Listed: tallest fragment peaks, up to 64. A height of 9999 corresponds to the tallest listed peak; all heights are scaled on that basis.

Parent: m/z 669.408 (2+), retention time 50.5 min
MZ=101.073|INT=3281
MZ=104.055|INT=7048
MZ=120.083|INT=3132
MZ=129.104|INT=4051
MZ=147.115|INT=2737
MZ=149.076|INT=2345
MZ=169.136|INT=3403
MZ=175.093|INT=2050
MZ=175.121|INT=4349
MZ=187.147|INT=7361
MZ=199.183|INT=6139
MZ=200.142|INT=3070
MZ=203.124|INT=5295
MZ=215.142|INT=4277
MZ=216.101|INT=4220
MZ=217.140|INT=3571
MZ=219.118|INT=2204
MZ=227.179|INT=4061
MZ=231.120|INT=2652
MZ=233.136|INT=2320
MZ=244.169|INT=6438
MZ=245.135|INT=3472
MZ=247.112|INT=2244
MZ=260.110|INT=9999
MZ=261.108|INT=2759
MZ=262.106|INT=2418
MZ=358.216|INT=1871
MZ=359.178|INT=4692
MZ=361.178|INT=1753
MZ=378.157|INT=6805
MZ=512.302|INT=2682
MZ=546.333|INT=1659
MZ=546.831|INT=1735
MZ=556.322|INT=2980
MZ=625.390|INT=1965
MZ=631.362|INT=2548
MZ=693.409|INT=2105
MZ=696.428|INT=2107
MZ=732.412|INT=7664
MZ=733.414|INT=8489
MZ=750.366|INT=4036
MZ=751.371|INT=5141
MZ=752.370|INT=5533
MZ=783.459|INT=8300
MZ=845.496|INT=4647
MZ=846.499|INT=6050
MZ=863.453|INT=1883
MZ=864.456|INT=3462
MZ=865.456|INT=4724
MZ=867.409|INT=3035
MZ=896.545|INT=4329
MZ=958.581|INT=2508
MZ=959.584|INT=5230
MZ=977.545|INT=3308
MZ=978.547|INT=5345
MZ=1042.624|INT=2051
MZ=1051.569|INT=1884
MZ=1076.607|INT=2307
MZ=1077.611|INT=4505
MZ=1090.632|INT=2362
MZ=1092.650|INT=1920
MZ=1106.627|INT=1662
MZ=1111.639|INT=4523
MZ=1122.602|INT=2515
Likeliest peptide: LLSQLSALSHIR
Confidence: very strong, 99%
Modified residues: none
Monoisotopic mass: 1336.7827 Da
Explained intensity: 18%
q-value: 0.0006
Source protein: Bacteriocin immunity protein (BTBSAS_260014, A0A2X0S7H9)
Location: 81-92
Protein's organism: Brochothrix thermosphacta
Precursor neutral mass: 1336.801 Da
Residues the ladder does not order: S3-Q4, S9-I11
Fragment annotation: 101.073: Imm-Q; 175.121: y1; 199.183: a2; 227.179: b2; 512.302: y4; 556.322: y10²⁺; 625.390: y5; 696.428: y6; 783.459: y7; 896.545: y8; 1111.639: y10

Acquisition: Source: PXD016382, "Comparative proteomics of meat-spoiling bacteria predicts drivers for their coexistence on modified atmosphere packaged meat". Conditions of this sample: material: bacterial cells; medium: meat simulation medium; time: exponential growth phase. The sample was digested using trypsin. Instrument: Q Exactive HF-X; fragmentation: HCD.